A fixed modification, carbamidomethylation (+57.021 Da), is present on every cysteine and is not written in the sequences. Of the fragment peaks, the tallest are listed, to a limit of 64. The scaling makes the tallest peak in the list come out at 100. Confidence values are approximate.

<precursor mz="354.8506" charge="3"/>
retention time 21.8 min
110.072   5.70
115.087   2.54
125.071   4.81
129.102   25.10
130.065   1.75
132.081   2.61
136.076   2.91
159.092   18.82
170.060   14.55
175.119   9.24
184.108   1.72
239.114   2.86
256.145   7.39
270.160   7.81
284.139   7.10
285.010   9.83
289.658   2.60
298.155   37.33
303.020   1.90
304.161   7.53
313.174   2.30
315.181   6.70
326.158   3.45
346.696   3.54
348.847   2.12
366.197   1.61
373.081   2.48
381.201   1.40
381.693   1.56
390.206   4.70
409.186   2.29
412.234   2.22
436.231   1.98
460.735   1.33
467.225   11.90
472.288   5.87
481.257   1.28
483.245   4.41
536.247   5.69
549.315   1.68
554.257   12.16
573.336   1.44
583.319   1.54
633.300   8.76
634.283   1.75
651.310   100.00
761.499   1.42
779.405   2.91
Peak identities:
175.119	y1
304.161	y2
467.225	y3
554.257	y4
651.310	y5
326.158	y5++
779.405	y6
390.206	y6++
483.245	y7++
284.139	b2
412.234	b3
536.247	y4-H2O
633.300	y5-H2O
634.283	y5-NH3
381.201	y6-H2O++
381.693	y6-NH3++
289.658	b5-H2O++
256.145	a2
348.847	prec-H2O+++
315.181	int(WK)
136.076	immonium Y
159.092	immonium W
Candidates, best first:
  PWKPSYER (prob. 0.99)
Explained intensity: 60%
Backbone bonds with an ion: 7 of 7
Organism: Homo sapiens
Order taken from the database: none

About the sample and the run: Material from Homo sapiens was analysed. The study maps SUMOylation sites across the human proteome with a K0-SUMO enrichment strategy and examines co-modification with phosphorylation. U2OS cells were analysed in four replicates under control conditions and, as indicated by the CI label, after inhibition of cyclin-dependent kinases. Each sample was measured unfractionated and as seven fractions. Sample conditions: strain: U2OS; material: cells; extract: SUMO-modified peptides enriched; method: Q Exactive HF, fractionated; fraction: fraction 4. Proteins were proteolysed with trypsin. MS2 fragmentation method: HCD.